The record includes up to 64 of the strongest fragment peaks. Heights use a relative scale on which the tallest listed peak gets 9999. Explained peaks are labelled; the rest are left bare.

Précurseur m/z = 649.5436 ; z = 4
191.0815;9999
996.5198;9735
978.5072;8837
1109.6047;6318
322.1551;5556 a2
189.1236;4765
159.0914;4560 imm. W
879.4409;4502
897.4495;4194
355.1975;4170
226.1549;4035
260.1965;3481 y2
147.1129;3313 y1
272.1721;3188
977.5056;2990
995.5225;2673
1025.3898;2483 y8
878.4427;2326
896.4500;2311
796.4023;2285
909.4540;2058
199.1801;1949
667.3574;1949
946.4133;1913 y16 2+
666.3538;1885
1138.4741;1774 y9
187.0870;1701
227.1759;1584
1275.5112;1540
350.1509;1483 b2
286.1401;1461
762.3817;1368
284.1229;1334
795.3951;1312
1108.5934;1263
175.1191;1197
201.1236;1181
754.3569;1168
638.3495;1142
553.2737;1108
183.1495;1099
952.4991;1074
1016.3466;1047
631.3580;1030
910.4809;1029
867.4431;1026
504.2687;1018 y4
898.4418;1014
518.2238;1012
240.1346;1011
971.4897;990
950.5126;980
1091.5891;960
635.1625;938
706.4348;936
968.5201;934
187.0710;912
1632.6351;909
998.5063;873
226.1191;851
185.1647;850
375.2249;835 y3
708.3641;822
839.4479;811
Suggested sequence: YWPKEPGEYAVHIMC[+57.0215]DDEDIK 90%
Mods: carbamidomethylation on C15 | Monoisotopic mass: 2594.1458 Da | Mass error: -0.2 ppm | Share of listed intensity explained: 18% | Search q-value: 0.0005 | Neutral mass: 2594.145 Da | Stretches of unproven order: Y1-W2, P3-E5, P6-H12, M14-D17

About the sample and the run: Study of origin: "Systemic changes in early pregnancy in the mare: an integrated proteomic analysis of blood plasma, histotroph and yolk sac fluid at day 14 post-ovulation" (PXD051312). Derived from Equus caballus. Proteins were proteolysed with trypsin. The fragments were produced by HCD.